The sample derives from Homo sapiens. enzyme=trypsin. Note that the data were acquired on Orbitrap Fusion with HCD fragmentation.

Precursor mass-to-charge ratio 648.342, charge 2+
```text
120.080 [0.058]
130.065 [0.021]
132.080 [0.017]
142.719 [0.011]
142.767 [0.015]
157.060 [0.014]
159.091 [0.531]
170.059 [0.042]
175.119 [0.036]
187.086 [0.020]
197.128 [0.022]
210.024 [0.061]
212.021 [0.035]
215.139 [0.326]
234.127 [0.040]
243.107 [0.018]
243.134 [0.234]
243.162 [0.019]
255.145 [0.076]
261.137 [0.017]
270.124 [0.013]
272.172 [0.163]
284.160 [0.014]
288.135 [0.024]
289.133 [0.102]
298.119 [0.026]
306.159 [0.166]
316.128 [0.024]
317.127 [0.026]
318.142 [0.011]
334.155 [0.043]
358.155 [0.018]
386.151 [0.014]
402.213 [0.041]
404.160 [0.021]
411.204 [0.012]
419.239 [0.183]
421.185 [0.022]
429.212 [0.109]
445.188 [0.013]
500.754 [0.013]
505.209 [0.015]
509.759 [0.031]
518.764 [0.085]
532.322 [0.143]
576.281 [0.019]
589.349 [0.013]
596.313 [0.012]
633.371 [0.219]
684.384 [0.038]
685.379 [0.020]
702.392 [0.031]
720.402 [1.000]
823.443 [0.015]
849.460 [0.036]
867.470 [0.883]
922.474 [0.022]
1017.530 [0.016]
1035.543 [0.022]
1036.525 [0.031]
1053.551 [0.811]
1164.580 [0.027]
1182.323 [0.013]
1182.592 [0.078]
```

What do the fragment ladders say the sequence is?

For the precursor at m/z 648.342 in charge state 2+, the neutral mass is 1294.669 Da.

Series: y; read from: C-terminus; start: water plus a proton (19.018):
y1 175.119: +156.101 = R
y2 272.172: +97.053 = P
y3 419.239: +147.067 = F
y4 532.322: +113.083 = L/I
y5 633.371: +101.049 = T
y6 720.402: +87.031 = S
y7 867.470: +147.068 = F
y8 1053.551: +186.081 = W
y9 1182.592: +129.041 = E
Gap from the last y ion to MH+: 113.08 = L/I

Beginning at a proton (1.007), read the b ions from the N-terminus:
b2 243.134: +242.127 = a gap that may be E + L/I, or K + N (this step gives no order)
b3 429.212: +186.078 = W
b4 576.281: +147.069 = F

It matches LEWFSTLFPR, which is 1294.671 Da by calculation. Note that the steps do not separate L from I.

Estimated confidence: almost certain
Identified fragments: 120.080 (F immonium); 159.091 (W immonium); 175.119 (y1); 215.139 (a2); 243.134 (b2); 255.145 (y2-NH3); 272.172 (y2); 288.135 (internal EW-CO); 298.119 (internal EW-H2O); 306.159 (internal WF-CO); 316.128 (internal EW); 334.155 (internal WF); 402.213 (y3-NH3); 411.204 (b3-H2O); 419.239 (y3); 421.185 (internal WFS); 429.212 (b3); 518.764 (y8-NH3²⁺); 532.322 (y4); 576.281 (b4); 633.371 (y5); 702.392 (y6-H2O); 720.402 (y6); 849.460 (y7-H2O); 867.470 (y7); 1035.543 (y8-H2O); 1036.525 (y8-NH3); 1053.551 (y8); 1164.580 (y9-H2O); 1182.592 (y9)